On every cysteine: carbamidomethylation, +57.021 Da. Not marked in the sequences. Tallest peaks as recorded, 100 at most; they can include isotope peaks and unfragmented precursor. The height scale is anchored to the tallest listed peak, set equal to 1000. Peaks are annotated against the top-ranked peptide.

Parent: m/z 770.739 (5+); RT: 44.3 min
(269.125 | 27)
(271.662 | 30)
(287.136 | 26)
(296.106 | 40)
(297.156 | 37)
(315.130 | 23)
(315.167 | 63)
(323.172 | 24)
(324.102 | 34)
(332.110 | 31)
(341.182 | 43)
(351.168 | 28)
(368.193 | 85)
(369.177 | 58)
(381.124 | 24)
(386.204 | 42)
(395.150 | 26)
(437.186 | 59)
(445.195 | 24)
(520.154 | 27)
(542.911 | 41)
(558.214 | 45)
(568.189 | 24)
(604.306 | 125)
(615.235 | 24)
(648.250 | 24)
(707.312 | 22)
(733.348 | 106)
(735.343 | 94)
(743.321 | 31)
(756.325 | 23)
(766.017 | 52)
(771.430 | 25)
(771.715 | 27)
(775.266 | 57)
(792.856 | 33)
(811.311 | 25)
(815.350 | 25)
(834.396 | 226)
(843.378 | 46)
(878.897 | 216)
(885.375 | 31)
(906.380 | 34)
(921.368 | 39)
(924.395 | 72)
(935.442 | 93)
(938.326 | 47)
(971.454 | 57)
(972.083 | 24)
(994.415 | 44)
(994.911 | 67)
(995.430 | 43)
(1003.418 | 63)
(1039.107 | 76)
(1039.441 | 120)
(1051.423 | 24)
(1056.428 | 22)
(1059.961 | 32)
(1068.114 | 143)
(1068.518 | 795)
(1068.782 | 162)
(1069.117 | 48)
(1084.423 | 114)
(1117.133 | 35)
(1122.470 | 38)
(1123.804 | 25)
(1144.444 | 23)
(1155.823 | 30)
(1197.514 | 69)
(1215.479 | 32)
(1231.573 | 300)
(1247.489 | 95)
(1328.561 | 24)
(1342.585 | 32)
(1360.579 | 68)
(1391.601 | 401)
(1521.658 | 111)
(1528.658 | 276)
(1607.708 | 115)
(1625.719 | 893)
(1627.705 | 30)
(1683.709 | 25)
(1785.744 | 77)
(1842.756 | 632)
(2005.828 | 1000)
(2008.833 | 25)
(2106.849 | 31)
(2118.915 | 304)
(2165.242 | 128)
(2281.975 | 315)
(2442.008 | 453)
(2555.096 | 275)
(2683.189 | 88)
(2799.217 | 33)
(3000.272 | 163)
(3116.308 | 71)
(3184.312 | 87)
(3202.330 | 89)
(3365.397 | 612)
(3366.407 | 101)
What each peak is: 604.31 y5, 733.35 y6 +E, 834.40 y7 +T, 971.45 y8 +H, 1231.57 y10 +YP, 1391.60 y11 +C, 1528.66 y12 +H, 1625.72 y13 +P, 1785.74 y14 +C, 1842.76 y15 +G, 2005.83 y16 +Y, 1003.42 y16²⁺, 2118.92 y17 +I, 1059.96 y17²⁺, 2281.98 y18 +Y, 2442.01 y19 +C, 2555.10 y20 +L, 2683.19 y21 +K, 3000.27 y24 +SDD, 1039.11 y25³⁺ +D, 3202.33 y26 +S, 1068.11 y26³⁺, 3365.40 y27 +Y, 1122.47 y27³⁺, 315.17 b3 +VQS, 386.20 b4 +A, 287.14 y2-NH3, 756.33 y12-NH3²⁺, 1607.71 y13-H2O, 994.42 y16-H2O²⁺, 994.91 y16-NH3²⁺, 3184.31 y26-H2O, 297.16 b3-H2O, 368.19 b4-H2O, 369.18 b4-NH3, 296.11 internal CY-CO, 324.10 internal CY, 381.12 internal YGC, 395.15 internal CPH, 437.19 internal LCY, 558.21 internal PHCY, 1039.44 y25³⁺ iso1, 3366.41 y27 iso1
Proposed peptide: VQSAVYSDSDDKLCYIYGCPHCYPHTESNVER, very strong, 99%
PTMs: only the fixed ones
Elemental formula: C164H241N45O57S3
Calculated monoisotopic mass: 3848.6505 Da
Intensity explained: 69%
Protein match: Uncharacterized protein (FUT82_13680, A0A0B7GT74)
Position in protein: 63-94
Observed mass: 3848.659 Da
Order not fixed by the main ion series: V1-S3, S9-D11, Y23-P24, S28-R32

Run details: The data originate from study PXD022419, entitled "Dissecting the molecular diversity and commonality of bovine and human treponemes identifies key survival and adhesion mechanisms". Sample details: organism: Treponema phagedenis; material: cell pellet. The peptides come from proteins digested with trypsin. Recorded on Q Exactive.